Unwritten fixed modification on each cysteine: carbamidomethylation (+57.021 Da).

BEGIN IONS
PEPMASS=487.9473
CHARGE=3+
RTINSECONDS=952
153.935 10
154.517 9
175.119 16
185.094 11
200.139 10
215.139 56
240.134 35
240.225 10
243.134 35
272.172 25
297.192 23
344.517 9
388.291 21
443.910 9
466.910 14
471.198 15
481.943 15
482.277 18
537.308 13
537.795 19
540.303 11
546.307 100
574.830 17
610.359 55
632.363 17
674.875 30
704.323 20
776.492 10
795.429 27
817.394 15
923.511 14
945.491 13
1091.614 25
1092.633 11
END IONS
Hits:
#1 LEKPAKYEDIKK	0.99
Molecular formula: C67H112N16O20 | Monoisotopic mass: 1460.8239 Da | Precursor error: -2.6 ppm | Matched intensity: 67% | Cleavages seen: 7 of 11 | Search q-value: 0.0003 | Precursor neutral mass: 1460.820 Da
Interpreted peaks: 200.14 int. AK; 215.14 a2; 243.13 b2; 297.19 int. KPA; 388.29 y3; 481.94 precursor-H2O+++; 482.28 precursor-NH3+++; 537.31 y9-H2O++; 537.80 y9-NH3++; 546.31 y9++; 610.36 y10++; 632.36 y5; 674.88 y11++; 704.32 int. PAKYED; 795.43 y6; 923.51 y7; 1091.61 y9

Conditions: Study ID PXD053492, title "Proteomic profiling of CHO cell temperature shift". Species of origin: Cricetulus griseus. The sample: strain: CHO-K1 (monoclonal antibody producing); material: cells; medium: SFM-II; treatment: temperature shift to 31 °C. The protease here was trypsin. The measurements used Orbitrap Eclipse as the mass spectrometer and HCD for fragmentation.